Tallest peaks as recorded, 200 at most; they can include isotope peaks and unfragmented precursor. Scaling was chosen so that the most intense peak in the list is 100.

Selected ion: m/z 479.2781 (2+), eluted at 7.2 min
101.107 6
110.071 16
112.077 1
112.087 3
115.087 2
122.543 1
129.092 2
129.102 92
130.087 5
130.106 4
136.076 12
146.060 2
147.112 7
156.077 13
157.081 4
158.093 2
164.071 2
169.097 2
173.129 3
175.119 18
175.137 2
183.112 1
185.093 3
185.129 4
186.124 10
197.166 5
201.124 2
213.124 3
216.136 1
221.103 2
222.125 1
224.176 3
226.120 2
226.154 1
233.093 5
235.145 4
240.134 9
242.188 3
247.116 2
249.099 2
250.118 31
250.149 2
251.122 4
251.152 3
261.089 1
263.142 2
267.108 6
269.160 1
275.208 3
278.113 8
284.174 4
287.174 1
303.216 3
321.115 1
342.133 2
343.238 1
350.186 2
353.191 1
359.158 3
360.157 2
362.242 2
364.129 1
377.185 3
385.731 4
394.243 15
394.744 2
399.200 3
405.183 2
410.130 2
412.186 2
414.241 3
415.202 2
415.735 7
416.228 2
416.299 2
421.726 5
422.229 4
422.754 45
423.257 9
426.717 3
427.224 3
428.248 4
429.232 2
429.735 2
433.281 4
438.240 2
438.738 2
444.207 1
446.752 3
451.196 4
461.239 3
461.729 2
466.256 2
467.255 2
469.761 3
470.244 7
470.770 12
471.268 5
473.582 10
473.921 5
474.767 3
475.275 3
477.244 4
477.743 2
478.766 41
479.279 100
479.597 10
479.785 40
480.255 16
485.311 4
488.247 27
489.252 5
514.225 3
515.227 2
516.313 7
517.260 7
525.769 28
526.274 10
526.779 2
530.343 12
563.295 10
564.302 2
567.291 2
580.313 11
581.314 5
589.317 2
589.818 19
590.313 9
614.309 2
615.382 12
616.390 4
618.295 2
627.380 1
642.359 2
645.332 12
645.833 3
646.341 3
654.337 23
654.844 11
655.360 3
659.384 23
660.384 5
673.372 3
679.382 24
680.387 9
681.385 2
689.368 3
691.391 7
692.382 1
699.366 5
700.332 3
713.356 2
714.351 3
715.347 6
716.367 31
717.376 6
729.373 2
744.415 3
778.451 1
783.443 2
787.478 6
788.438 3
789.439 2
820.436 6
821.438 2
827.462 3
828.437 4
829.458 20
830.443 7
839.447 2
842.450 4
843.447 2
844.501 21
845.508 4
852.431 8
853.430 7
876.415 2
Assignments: 175.119 -> y1 +R, 416.228 -> y4 +SGP, 645.332 -> y6 +QT, 716.367 -> y7 +A, 829.458 -> y8 +L, 242.188 -> b2 +KL, 783.443 -> b8, 158.093 -> y1-17, 399.200 -> y4-17, 224.176 -> b2-18, 101.107 -> a1, 470.770 -> p-17^2+, 479.279 -> p^2+, 112.087 -> R-17 immonium, 471.268 -> p-17^2+ isotope, 479.785 -> p^2+ isotope, 646.341 -> y6 isotope, 717.376 -> y7 isotope
Rank 1: KLAQTSGPR (prob. 0.90)
PTMs: none | Elemental formula: C40H72N14O13 | Bonds covered: 5 of 8 | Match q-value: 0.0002 | Protein match: TPR repeat-containing protein (Amuc_0466, B2UNJ2) | Taxon: Akkermansia muciniphila | Measured neutral mass: 956.542 Da

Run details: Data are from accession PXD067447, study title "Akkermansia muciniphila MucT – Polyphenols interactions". Sample organism: Akkermansia muciniphila ATCC BAA-835. Recorded for this sample: strain: MucT (ATCC BAA-835); material: cells; medium: basal medium; treatment: vehicle control; time: 12 h. Proteins were digested with trypsin. The instrument in this experiment was Orbitrap Exploris 480; ions were fragmented by HCD.